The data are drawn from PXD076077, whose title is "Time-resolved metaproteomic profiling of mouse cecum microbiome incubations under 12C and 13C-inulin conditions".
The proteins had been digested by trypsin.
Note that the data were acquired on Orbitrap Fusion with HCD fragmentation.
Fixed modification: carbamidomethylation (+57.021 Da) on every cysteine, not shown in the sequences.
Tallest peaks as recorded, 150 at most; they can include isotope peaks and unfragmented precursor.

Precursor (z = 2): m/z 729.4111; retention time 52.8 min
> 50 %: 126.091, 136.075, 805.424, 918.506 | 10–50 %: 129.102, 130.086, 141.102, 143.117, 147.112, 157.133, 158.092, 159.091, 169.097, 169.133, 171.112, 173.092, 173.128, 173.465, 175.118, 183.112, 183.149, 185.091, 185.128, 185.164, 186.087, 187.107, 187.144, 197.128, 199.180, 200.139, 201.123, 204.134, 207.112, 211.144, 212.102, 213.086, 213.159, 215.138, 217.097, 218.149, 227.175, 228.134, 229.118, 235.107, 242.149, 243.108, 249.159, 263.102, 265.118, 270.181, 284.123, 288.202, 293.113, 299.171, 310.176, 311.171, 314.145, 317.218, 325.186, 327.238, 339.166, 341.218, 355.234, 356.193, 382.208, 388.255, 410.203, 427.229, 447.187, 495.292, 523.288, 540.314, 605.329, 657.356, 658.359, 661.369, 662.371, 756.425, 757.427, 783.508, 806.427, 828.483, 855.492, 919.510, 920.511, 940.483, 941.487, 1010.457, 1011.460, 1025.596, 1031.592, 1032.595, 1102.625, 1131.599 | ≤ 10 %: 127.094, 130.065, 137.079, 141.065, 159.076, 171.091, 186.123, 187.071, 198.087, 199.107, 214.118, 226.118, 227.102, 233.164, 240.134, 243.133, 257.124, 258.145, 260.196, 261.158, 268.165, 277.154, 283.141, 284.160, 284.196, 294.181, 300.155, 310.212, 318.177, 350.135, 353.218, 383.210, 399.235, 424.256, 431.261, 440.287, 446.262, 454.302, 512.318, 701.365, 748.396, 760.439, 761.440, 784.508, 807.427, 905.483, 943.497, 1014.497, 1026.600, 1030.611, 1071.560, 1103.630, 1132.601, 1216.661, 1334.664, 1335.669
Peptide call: LGANAILGVSLACAK (prob. 99%)
Molecular formula: C63H112N18O19S
Calculated monoisotopic mass: 1456.8072 Da
Explained intensity: 32%
Backbone bonds with an ion: 9 of 14
Neutral mass: 1456.808 Da
Order not fixed by the main ion series: L1-G2, V9-C13
Fragment annotation:
* 147.112 = y1
* 218.149 = y2
* 748.396 = y7
* 805.424 = y8
* 918.506 = y9
* 1031.592 = y10
* 1102.625 = y11
* 1216.661 = y12
* 171.112 = b2
* 242.149 = b3
* 356.193 = b4
* 427.229 = b5
* 540.314 = b6
* 129.102 = y1-H2O
* 130.086 = y1-NH3
* 200.139 = y2-H2O
* 201.123 = y2-NH3
* 339.166 = b4-NH3
* 410.203 = b5-NH3
* 523.288 = b6-NH3
* 143.117 = a2
* 399.235 = a5
* 512.318 = a6
* 243.108 = internal GAN
* 257.124 = internal ANA
* 270.181 = internal LGV
* 284.196 = internal ILG
* 299.171 = internal NAI
* 314.145 = internal GANA
* 355.234 = internal AILG
* 806.427 = y8 isotope
* 807.427 = y8 2nd isotope
* 919.510 = y9 isotope
* 920.511 = y9 2nd isotope
* 1032.595 = y10 isotope
* 1103.630 = y11 isotope